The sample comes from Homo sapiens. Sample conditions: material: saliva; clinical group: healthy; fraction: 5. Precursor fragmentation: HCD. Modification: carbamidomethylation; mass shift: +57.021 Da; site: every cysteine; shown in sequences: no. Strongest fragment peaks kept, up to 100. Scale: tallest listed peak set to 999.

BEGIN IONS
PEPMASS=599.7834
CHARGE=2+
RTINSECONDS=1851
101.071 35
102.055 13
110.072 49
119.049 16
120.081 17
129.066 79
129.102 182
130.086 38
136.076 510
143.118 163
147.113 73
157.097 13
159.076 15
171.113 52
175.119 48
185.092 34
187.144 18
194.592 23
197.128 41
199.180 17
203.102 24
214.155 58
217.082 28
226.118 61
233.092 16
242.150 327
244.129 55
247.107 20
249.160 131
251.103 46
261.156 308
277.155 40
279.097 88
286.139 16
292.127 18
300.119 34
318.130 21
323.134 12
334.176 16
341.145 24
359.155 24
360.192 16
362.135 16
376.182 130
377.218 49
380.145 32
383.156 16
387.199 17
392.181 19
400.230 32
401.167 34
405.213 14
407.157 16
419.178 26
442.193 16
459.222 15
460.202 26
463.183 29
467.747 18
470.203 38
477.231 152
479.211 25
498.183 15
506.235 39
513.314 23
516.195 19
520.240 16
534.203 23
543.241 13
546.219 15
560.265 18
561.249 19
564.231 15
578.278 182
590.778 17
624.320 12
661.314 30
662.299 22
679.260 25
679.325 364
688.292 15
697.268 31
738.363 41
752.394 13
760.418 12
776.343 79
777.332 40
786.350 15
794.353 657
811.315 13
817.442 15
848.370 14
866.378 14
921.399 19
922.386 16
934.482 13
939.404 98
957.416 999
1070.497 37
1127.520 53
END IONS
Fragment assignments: 147.11: y1, 261.16: y2, 376.18: y3, 477.23: y4, 578.28: y5, 679.33: y6, 794.35: y7, 957.42: y8, 479.21: y8(2+), 1070.50: y9, 1127.52: y10, 129.07: b2, 242.15: b3, 405.21: b4, 520.24: b5, 129.10: y1-H2O, 130.09: y1-NH3, 244.13: y2-NH3, 359.16: y3-NH3, 459.22: y4-H2O, 460.20: y4-NH3, 560.27: y5-H2O, 561.25: y5-NH3, 661.31: y6-H2O, 662.30: y6-NH3, 776.34: y7-H2O, 777.33: y7-NH3, 939.40: y8-H2O, 470.20: y8-H2O(2+), 387.20: b4-H2O, 101.07: a2, 214.16: a3, 377.22: a4, 590.78: prec-H2O(2+), 143.12: int GI-CO, 171.11: int GI, 185.09: int TT-H2O, 203.10: int TT, 217.08: int DT, 249.16: int IY-CO, 251.10: int YD-CO, 277.16: int IY, 279.10: int YD, 300.12: int DTT-H2O, 318.13: int DTT, 334.18: int GIY, 362.14: int YDT-H2O, 380.15: int YDT, 392.18: int IYD, 419.18: int DTTT, 136.08: imm. Y
Best hit: AGIYDTTTDNK, probability 0.99
Monoisotopic mass: 1197.5513 Da
Organism: Homo sapiens
Order not shown by the fragments: none